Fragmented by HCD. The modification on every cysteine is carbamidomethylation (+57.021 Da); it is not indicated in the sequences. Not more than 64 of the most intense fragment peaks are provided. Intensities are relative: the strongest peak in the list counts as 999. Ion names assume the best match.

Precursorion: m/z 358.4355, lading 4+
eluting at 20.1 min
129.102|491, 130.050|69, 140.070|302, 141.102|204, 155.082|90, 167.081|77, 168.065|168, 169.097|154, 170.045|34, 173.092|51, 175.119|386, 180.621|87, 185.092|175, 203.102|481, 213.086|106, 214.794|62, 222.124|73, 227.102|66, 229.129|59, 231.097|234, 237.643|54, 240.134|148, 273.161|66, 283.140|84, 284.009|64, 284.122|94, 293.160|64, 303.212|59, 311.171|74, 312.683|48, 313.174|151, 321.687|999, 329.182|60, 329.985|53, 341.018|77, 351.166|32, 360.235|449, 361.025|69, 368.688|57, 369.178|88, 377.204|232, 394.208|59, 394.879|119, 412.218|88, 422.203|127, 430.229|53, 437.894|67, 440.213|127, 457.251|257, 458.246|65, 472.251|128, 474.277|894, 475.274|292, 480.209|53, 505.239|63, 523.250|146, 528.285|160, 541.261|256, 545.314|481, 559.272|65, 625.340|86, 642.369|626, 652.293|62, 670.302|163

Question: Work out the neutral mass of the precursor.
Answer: Evaluating 4 × (m/z − 1.00728) gives 1429.713 Da.

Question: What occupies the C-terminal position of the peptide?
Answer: R (arginine).

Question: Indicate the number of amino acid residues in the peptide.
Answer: Residues: 13.

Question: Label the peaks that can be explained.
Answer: 321.687 -> y6^2+, 474.277 -> y4, 642.369 -> y6, 545.314 -> y5, 203.102 -> a2, 360.235 -> y3, 175.119 -> y1, 457.251 -> y4-NH3, 541.261 -> b5-H2O, 231.097 -> b2, 377.204 -> y7-H2O^2+, 141.102 -> internal PA-CO, 528.285 -> y5-NH3, 169.097 -> internal PA, 313.174 -> y6-NH3^2+, 472.251 -> y9^2+, 213.086 -> b2-H2O, 155.082 -> internal AT-H2O, 180.621 -> y3^2+, 625.340 -> y6-NH3, 283.140 -> internal PAN, 311.171 -> internal EKA-H2O, 273.161 -> y5^2+, 227.102 -> internal EP, 559.272 -> b5, 214.794 -> y6^3+, 329.182 -> internal EKA, 303.212 -> y2, 229.129 -> y4-NH3^2+, 237.643 -> y4^2+, 430.229 -> internal EKAT, 173.092 -> internal AT

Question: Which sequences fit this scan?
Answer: TEEKATEPANGKR
Probability correct: 0.99

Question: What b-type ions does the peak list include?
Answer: b2 and b5.